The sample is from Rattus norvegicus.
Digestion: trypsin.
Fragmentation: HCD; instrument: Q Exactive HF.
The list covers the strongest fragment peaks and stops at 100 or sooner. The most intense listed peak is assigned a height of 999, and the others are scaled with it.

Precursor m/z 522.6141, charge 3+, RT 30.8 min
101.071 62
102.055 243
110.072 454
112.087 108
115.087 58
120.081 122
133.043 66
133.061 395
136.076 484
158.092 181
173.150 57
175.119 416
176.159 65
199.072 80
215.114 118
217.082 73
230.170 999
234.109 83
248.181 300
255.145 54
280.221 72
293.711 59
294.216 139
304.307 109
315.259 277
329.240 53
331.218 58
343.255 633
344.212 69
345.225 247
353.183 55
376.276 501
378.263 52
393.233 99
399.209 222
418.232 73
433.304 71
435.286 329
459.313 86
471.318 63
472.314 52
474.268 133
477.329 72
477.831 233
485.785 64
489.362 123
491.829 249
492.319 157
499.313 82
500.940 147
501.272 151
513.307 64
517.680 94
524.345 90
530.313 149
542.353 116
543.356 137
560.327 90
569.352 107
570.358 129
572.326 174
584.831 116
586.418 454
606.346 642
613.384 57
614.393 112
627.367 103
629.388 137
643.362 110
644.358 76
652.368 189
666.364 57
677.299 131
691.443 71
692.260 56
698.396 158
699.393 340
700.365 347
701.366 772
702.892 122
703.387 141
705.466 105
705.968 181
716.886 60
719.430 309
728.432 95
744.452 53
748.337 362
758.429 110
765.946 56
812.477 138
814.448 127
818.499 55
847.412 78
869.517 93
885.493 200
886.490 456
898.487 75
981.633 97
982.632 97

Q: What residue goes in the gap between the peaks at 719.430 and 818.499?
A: Observed difference: 99.069. Matching residue: valine (V). Residue mass: 99.068.

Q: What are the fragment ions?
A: 175.119 = y1, 399.209 = y3, 677.299 = y5, 748.337 = y6, 847.412 = y7, 393.233 = b1, 606.346 = b3, 719.430 = b4, 818.499 = b5, 158.092 = y1-17, 110.072 = imm(H), 112.087 = imm(R-17), 136.076 = imm(Y), 230.170 = cleaved tag

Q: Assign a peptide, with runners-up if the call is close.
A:
1) (+229.16)-YVNIVAYDHSR | very high, 99%

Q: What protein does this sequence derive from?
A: Receptor-type tyrosine-protein phosphatase zeta (Ptprz1, Q62656), residues 1757 to 1767.

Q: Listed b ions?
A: b1, b3, b4 and b5.

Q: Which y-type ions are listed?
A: y1, y3, y5, y6 and y7.

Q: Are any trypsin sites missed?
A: The peptide contains none.